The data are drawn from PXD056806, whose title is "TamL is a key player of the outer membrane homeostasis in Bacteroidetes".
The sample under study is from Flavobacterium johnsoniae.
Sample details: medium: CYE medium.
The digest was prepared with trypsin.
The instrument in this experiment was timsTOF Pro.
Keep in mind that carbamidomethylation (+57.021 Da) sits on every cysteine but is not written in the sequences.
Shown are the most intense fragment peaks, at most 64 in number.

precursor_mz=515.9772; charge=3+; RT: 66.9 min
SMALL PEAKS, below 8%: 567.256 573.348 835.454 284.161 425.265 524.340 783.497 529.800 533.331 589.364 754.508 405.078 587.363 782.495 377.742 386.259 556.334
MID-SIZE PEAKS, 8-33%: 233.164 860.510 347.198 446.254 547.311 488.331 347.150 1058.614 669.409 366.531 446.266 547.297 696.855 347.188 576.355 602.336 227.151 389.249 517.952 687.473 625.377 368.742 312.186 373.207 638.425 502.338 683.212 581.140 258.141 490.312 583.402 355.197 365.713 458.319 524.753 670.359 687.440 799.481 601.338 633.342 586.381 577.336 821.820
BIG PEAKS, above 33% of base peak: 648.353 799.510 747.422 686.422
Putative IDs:
1) IFKVPTIVTTVAEK 0.99
Error: -5.2 ppm
Intensity explained: 50%
Cleavages seen: 8 of 13
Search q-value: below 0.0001
Order not shown by the fragments: I1-K3, P5-T6, A12-K14
Assigned peaks:
ion	m/z
y6	648.353
b7	799.510
y7	747.422
b6	686.422
a2	233.164
y8	860.510
y5	547.311
b4	488.331
y10	1058.614
b6-NH3	669.409
y4	446.266
y3	347.188
b3	389.249
int TTVA	373.207
y2-H2O	258.141
y10 2+	529.800
b7-NH3	782.495